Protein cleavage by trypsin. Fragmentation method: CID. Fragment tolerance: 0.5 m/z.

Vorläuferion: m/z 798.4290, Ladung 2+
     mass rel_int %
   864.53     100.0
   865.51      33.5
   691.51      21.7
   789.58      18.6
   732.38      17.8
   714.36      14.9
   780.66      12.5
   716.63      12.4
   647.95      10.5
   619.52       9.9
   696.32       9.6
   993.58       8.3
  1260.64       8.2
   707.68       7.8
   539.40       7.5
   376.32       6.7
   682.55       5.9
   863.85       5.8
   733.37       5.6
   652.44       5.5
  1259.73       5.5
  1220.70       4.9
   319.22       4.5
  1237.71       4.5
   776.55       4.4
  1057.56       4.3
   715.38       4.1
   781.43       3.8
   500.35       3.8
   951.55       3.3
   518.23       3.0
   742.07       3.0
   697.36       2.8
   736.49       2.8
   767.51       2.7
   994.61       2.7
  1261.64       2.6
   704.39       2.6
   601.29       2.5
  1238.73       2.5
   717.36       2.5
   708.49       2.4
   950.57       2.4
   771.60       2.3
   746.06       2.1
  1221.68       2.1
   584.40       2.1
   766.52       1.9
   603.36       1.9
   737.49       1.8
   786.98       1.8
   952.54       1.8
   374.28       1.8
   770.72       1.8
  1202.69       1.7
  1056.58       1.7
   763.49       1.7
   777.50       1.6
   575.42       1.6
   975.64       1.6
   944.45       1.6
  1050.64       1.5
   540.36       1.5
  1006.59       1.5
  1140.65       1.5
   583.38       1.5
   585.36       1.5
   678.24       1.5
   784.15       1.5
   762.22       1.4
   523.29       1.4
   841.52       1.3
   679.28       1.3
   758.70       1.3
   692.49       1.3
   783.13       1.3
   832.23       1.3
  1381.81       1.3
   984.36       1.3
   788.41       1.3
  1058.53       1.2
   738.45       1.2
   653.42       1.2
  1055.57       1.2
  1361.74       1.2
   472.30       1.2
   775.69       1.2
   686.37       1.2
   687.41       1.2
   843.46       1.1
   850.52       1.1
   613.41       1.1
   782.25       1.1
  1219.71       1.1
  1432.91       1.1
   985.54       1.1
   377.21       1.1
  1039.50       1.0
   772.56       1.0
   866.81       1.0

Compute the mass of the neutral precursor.
The neutral mass is 1594.843 Da, from (m/z − 1.00728) × 2.

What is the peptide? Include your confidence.
ITSGPFEPDLYK[TMT6plex]
Certainty: 99%

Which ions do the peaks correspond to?
376.32,y1 +K[TMT6plex]
539.40,y2 +Y
652.44,y3 +L
767.51,y4 +D
864.53,y5 +P
993.58,y6 +E
1237.71,y8 +PF
619.52,y8++
647.95,y9++ +G
691.51,y10++ +S
742.07,y11++ +T
732.38,b7
1057.56,b10 +PDL
714.36,b7-H2O
704.39,a7
789.58,prec-H2O++
377.21,y1 isotope
540.36,y2 isotope
653.42,y3 isotope
733.37,b7 isotope
865.51,y5 isotope
994.61,y6 isotope
1058.53,b10 isotope
1238.73,y8 isotope

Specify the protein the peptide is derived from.
Proliferation-associated protein 2G4 (PA2G4, Q9UQ80), residues 333 to 344.

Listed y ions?
y1, y2, y3, y4, y5, y6, y8, y9, y10 and y11.

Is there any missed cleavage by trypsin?
None present.

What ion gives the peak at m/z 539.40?
m/z 539.40 is y2: the last 2 residues (YK), charge 1+.